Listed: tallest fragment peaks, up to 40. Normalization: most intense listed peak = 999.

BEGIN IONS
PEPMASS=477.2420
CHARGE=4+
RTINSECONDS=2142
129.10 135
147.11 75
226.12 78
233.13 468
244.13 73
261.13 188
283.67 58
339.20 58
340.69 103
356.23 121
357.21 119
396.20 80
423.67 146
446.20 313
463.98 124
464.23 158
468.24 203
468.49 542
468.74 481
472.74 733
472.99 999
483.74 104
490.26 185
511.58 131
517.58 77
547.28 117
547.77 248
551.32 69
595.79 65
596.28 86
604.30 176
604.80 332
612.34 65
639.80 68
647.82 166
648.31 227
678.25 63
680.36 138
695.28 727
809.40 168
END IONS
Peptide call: N[+0.9840]KIPGTSNNGLEEEFKK, moderate, 75%; alternatively NKIPGTSNN[+0.9840]GLEEEFKK, very low, 20%
Organism: Homo sapiens
Peak assignments (best match): y1-H2O 129.10, y1 147.11, b2-H2O 226.12, b2 244.13, b3-H2O 339.20, y5(2+) 340.69, b3 357.21, y6-H2O(2+) 396.20, b9(2+) 464.23, p-H2O(4+) 472.74, p-NH3(4+) 472.99, b10-H2O(2+) 483.74, y8(2+) 490.26, y9(2+) 547.28, y4 551.32, y10-NH3(2+) 595.79, y10(2+) 604.30, b12-H2O(2+) 604.80, b6 612.34, y11(2+) 647.82, y11(2+) iso1 648.31, y5 680.36, y6 809.40

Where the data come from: This sample is of Homo sapiens origin. Fragmentation used: HCD.